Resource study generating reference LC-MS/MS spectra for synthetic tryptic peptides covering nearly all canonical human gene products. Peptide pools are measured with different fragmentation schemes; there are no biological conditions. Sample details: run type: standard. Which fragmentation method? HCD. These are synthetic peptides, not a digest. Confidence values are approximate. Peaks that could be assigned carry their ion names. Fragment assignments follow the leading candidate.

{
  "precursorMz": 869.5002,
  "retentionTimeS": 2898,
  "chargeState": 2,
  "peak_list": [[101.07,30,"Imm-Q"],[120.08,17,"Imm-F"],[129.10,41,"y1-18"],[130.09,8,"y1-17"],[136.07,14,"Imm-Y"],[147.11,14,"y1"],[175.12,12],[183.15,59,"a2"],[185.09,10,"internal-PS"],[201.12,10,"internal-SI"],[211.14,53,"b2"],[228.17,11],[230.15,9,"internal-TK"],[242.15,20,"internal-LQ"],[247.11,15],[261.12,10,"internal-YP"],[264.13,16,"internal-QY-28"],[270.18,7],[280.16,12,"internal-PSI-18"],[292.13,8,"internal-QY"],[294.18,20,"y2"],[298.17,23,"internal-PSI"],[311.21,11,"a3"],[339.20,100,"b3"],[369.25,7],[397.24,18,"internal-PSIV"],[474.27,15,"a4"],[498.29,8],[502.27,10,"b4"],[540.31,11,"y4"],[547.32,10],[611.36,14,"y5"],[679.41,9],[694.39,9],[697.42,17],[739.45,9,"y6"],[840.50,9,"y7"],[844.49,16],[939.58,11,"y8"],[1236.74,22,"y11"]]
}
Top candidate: PLQYPSIVTKAFVFK
Estimated confidence: 0.99
Alternative assignments: none
Calculated monoisotopic mass: 1736.9865 Da; Error: -0.4 ppm; Explained intensity: 83%; Cleavages seen: 10 of 14; Neutral mass: 1736.986 Da